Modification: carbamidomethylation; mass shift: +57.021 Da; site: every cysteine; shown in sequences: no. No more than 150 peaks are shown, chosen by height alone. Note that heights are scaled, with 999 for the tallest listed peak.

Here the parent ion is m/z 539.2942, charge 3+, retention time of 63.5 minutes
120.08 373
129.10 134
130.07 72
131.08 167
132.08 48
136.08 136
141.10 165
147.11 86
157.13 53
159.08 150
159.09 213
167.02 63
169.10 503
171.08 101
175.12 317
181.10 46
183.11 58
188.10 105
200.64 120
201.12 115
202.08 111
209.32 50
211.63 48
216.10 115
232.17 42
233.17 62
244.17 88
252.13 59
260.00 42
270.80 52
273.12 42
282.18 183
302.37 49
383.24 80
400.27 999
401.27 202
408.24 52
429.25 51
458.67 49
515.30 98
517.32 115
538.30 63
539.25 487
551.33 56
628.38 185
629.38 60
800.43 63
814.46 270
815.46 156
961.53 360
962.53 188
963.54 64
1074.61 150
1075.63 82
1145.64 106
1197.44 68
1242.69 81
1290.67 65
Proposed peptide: ASNTPAIFWLDPKR
Confidence: 90%
Molecular formula: C75H114N20O20; Calculated mass: 1614.8518 Da; Error: +5.5 ppm; Explained intensity: 69%; Bonds covered: 11 of 13
Peak labels: 120.08 = imm. F, 131.08 = a(2), 141.10 = internal PA-CO, 159.08 = b(2), 159.09 = imm. W, 169.10 = internal PA, 175.12 = y(1), 188.10 = internal NT-CO, 200.64 = y(3)++, 202.08 = internal SN, 216.10 = internal NT, 273.12 = b(3), 282.18 = internal PAI, 383.24 = y(3)-NH3, 400.27 = y(3), 401.27 = y(3) isotope, 515.30 = y(4), 628.38 = y(5), 629.38 = y(5) isotope, 814.46 = y(6), 815.46 = y(6) isotope, 961.53 = y(7), 962.53 = y(7) isotope, 963.54 = y(7) 2nd isotope, 1074.61 = y(8), 1145.64 = y(9), 1242.69 = y(10)

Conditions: Proteins were subjected to digestion with trypsin. Instrument and fragmentation method: Q Exactive, HCD.